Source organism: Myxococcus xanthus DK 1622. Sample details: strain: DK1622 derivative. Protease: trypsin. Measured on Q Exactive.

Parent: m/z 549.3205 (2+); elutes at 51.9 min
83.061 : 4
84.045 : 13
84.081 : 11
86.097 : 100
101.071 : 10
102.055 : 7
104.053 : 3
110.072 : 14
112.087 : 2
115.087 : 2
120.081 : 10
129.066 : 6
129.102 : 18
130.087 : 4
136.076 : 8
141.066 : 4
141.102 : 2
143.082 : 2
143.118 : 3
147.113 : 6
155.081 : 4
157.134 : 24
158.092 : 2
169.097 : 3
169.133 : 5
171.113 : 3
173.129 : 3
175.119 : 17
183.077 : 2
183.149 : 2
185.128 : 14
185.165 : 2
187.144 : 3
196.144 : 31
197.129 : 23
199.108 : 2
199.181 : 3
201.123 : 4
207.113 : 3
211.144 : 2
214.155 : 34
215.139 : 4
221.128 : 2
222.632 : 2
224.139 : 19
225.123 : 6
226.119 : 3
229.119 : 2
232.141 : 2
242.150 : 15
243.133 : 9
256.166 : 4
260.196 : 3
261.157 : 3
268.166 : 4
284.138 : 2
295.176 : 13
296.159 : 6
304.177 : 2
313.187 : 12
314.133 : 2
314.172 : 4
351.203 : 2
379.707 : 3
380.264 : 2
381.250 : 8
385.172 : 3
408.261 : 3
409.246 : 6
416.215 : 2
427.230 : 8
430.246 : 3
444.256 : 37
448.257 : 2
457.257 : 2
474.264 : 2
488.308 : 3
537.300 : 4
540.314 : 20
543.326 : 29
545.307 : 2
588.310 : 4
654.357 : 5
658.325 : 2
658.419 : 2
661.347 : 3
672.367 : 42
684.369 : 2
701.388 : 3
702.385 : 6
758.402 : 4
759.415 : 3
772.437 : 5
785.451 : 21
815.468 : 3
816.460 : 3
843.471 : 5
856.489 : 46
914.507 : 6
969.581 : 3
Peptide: QLAIEVPTAR - 99%
Modifications: none
Molecular formula: C48H84N14O15
Precursor mass error: +2.2 ppm
Explained intensity: 68%
Bonds covered: 7 of 9
Organism: Myxococcus xanthus
Observed mass: 1096.626 Da
Residues whose order the peaks leave open: P7-A9
Matched peaks:
- imm(E-H2O), 84.045
- imm(L/I), 86.097
- a1, 101.071
- imm(E), 102.055
- imm(R-NH3), 112.087
- int LA-CO, 157.134
- y1-NH3, 158.092
- int VP-CO, 169.133
- int PT-CO, 171.113
- y1, 175.119
- int LA, 185.128
- int VP, 197.129
- int PT, 199.108
- int EV-CO, 201.123
- a2, 214.155
- int IE-CO, 215.139
- b2-H2O, 224.139
- b2-NH3, 225.123
- int EV, 229.119
- b2, 242.150
- int IE, 243.133
- b3-H2O, 295.176
- b3-NH3, 296.159
- b3, 313.187
- int AIE, 314.172
- b4-H2O, 408.261
- b4-NH3, 409.246
- y4-NH3, 427.230
- y4, 444.256
- b5-H2O, 537.300
- precursor-H2O++, 540.314
- y5, 543.326
- y6-H2O, 654.357
- y6, 672.367
- y7, 785.451
- y8, 856.489
- y9, 969.581